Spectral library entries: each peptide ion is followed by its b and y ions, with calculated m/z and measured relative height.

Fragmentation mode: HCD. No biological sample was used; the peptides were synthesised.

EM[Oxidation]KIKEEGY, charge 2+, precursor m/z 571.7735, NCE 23
(182.081, 38) y1; (239.103, 41) y2
(277.085, 42) b2; (368.145, 11) y3
(405.180, 9) b3; (433.735, 13) y7++
(452.726, 33) b7++; (481.237, 39) b8++
(507.252, 93) y8++; (518.264, 27) b4
(625.283, 59) y5; (646.359, 9) b5
(738.367, 51) y6; (866.462, 100) y7
(904.444, 18) b7; (961.466, 10) b8

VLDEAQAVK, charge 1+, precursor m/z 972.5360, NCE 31
(147.113, 15) y1; (317.218, 27) y3
(328.187, 29) b3; (445.277, 51) y4
(457.229, 34) b4; (516.314, 60) y5
(528.266, 44) b5; (645.357, 48) y6
(656.325, 38) b6; (727.362, 100) b7
(760.384, 29) y7; (826.430, 32) b8

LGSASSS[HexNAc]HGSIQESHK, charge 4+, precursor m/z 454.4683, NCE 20
(147.113, 3) y1; (171.113, 100) b2
(258.145, 27) b3; (329.182, 9) b4
(371.204, 4) y3; (443.225, 4) y8++
(494.223, 16) b9++; (500.246, 51) y4
(511.754, 4) y9++; (548.920, 4) y14+++
(567.927, 13) y15+++; (628.305, 7) y5
(722.831, 15) b13++; (743.842, 3) y12++
(885.442, 4) y8

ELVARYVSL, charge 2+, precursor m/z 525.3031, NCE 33
(132.102, 41) y1; (219.134, 74) y2
(243.134, 31) b2; (342.202, 2) b3
(569.341, 7) b5; (637.367, 14) y5
(708.404, 75) y6; (732.404, 12) b6
(807.472, 100) y7; (831.472, 17) b7
(918.504, 7) b8; (920.556, 4) y8

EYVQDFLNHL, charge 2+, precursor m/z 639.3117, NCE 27
(132.102, 3) y1; (269.161, 18) y2
(293.113, 64) b2; (383.204, 22) y3
(392.182, 12) b3; (443.725, 19) y7++
(493.259, 23) y8++; (496.288, 27) y4
(574.790, 3) y9++; (635.267, 4) b5
(643.356, 45) y5; (758.383, 100) y6
(886.442, 97) y7; (985.510, 65) y8

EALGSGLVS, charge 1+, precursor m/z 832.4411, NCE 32
(201.087, 46) b2; (205.118, 23) y2
(314.171, 22) b3; (371.193, 21) b4
(458.225, 12) b5; (515.246, 100) b6
(628.330, 78) b7; (632.361, 12) y7
(727.398, 19) b8

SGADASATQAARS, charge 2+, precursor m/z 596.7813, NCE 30
(145.061, 37) b2; (216.098, 56) b3
(262.151, 11) y2; (331.125, 42) b4
(333.188, 12) y3; (402.162, 18) b5
(404.225, 21) y4; (532.284, 20) y5
(544.260, 8) b12++; (633.331, 62) y6
(704.369, 57) y7; (791.401, 100) y8
(862.438, 39) y9; (977.465, 50) y10

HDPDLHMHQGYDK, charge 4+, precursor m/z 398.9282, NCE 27
(147.113, 21) y1; (253.093, 100) b2
(262.140, 21) y2; (305.645, 4) y5++
(328.477, 4) b8+++; (339.152, 18) y8+++
(350.146, 3) b3; (358.162, 19) b6++
(371.163, 21) b9+++; (374.175, 7) y6++
(376.847, 39) y9+++; (390.170, 11) b10+++
(423.682, 3) b7++; (425.203, 7) y3
(439.695, 20) y7++; (447.540, 20) y11+++
(465.173, 65) b4; (482.225, 30) y4
(482.867, 9) b12+++; (492.211, 18) b8++
(508.224, 27) y8++; (556.241, 3) b9++
(564.766, 4) y9++; (578.257, 12) b5
(584.751, 7) b10++; (610.283, 9) y5
(622.280, 8) y10++; (715.316, 5) b6
(747.342, 8) y6; (846.356, 13) b7
(878.383, 4) y7

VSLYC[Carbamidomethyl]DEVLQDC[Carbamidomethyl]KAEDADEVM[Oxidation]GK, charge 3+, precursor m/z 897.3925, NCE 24
(147.113, 1) y1; (187.108, 23) b2
(204.134, 5) y2; (300.192, 23) b3
(351.170, 8) y3; (450.238, 6) y4
(463.255, 12) b4; (579.281, 8) y5
(604.777, 6) y11++; (623.286, 3) b5
(684.792, 16) y12++; (694.308, 6) y6
(738.313, 3) b6; (742.306, 20) y13++
(765.345, 11) y7; (806.335, 25) y14++
(841.382, 2) b14++; (862.877, 43) y15++
(867.355, 6) b7; (880.372, 12) y8
(905.903, 3) b15++; (912.411, 18) y16++
(963.416, 2) b16++; (966.424, 7) b8
(976.932, 19) y17++; (1009.414, 8) y9
(1034.446, 45) y18++; (1079.508, 4) b9
(1080.451, 8) y10; (1114.461, 100) y19++
(1195.993, 78) y20++; (1207.566, 2) b10
(1208.546, 2) y11; (1244.022, 1) b21++
(1252.535, 23) y21++; (1296.051, 17) y22++
(1322.593, 1) b11; (1368.577, 3) y12
(1483.604, 3) y13; (1724.747, 1) y15

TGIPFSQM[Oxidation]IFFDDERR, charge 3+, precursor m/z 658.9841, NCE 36
(159.076, 62) b2; (166.114, 21) y2++
(175.119, 100) y1; (230.635, 29) y3++
(272.160, 25) b3; (288.148, 25) y4++
(331.220, 54) y2; (419.196, 12) y6++
(460.263, 58) y3; (492.730, 25) y7++
(549.272, 25) y8++; (575.290, 58) y4
(622.790, 8) y9++; (686.819, 8) y10++
(690.317, 21) y5; (730.335, 100) y11++
(803.870, 75) y12++; (837.385, 8) y6
(852.396, 92) y13++; (984.453, 12) y7
(1097.537, 8) y8

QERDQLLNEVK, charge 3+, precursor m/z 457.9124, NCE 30
(147.113, 54) y1; (246.181, 59) y2
(301.679, 6) y5++; (329.151, 3) b5++
(375.224, 10) y3; (385.693, 7) b6++
(489.267, 84) y4; (529.237, 48) b4
(557.814, 8) y9++; (602.351, 100) y5
(657.295, 33) b5; (715.435, 16) y6
(770.379, 23) b6; (883.463, 6) b7
(1126.549, 3) b9

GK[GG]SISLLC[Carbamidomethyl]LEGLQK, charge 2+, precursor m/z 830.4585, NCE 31
(147.113, 26) y1; (275.171, 14) y2
(300.167, 54) b2; (387.199, 38) b3
(388.255, 7) y3; (445.277, 48) y4
(500.283, 20) b4; (574.320, 27) y5
(587.315, 11) b5; (687.404, 21) y6
(700.399, 17) b6; (801.948, 11) y13++
(813.483, 16) b7; (847.434, 58) y7
(960.518, 60) y8; (973.514, 8) b8
(1073.602, 38) y9; (1086.598, 5) b9
(1160.634, 100) y10; (1215.640, 4) b10
(1273.718, 34) y11; (1360.750, 71) y12

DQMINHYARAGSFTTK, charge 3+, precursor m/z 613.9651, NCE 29
(147.113, 29) y1; (244.093, 62) b2
(248.160, 13) y2; (349.208, 4) y3
(375.133, 17) b3; (469.756, 4) y9++
(488.217, 2) b4; (551.288, 15) y10++
(565.264, 4) b9++; (600.783, 2) b10++
(619.817, 23) y11++; (629.293, 4) b11++
(676.839, 62) y12++; (711.367, 6) y7
(733.381, 63) y13++; (746.344, 6) b13++
(796.867, 6) b14++; (798.901, 100) y14++
(847.391, 6) b15++; (938.505, 4) y9
(1101.569, 6) y10

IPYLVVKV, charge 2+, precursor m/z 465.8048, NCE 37
(118.086, 6) y1; (211.144, 11) b2
(246.181, 51) y2; (345.250, 24) y3
(374.207, 100) b3; (409.263, 11) y7++
(444.318, 12) y4; (487.292, 5) b4
(557.402, 19) y5; (586.360, 3) b5
(720.465, 15) y6; (817.518, 5) y7